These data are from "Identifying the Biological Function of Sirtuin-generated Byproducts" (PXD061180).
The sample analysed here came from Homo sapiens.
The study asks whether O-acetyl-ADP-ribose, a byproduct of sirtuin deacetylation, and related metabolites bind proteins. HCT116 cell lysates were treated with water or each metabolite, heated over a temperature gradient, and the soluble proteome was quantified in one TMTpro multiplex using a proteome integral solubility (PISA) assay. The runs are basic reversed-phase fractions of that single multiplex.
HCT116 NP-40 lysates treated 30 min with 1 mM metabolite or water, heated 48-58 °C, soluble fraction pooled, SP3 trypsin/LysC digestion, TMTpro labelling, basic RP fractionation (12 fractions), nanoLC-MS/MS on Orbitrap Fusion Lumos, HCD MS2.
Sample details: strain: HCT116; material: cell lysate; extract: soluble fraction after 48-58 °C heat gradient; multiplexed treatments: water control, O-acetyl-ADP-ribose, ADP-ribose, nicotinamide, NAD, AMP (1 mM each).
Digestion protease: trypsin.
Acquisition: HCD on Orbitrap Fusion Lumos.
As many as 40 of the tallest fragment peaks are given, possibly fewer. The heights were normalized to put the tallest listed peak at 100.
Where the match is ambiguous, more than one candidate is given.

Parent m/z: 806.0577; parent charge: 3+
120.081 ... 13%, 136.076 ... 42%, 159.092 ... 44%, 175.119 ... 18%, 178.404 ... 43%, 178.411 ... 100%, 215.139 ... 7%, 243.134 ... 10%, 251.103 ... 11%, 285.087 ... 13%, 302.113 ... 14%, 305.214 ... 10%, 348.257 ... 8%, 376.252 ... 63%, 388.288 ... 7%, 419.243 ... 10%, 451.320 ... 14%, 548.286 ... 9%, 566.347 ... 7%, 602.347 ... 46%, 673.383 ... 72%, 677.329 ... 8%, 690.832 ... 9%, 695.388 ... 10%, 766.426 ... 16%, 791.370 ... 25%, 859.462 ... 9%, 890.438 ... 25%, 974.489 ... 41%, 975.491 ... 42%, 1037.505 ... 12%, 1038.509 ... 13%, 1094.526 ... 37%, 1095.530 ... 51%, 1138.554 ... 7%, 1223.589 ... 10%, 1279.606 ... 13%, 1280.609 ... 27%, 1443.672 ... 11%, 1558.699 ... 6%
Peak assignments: {"y1 +R": 175.119, "y3 +MI": 419.243, "y4 +E": 548.286, "y5 +E": 677.329, "y6 +N": 791.370, "y7 +V": 890.438, "y8 +F": 1037.505, "y9 +G": 1094.526, "y11 +GQ": 1279.606, "b1 +[TMTpro]-A": 376.252, "b3 +PE": 602.347, "b4 +A": 673.383, "b5 +W": 859.462, "b6 +D": 974.489, "a1": 348.257, "WD internal": 302.113, "imm. F": 120.081, "imm. Y": 136.076, "imm. W": 159.092, "whole tag": 305.214, "b6 M+1": 975.491, "y8 M+1": 1038.509}
Top hit: [TMTpro]-APEAWDYGQGFVNEEMIR, very high
Intensity explained: 61%
Taxon: Homo sapiens
Order not shown by the fragments: P2-E3, G8-Q9, M16-I17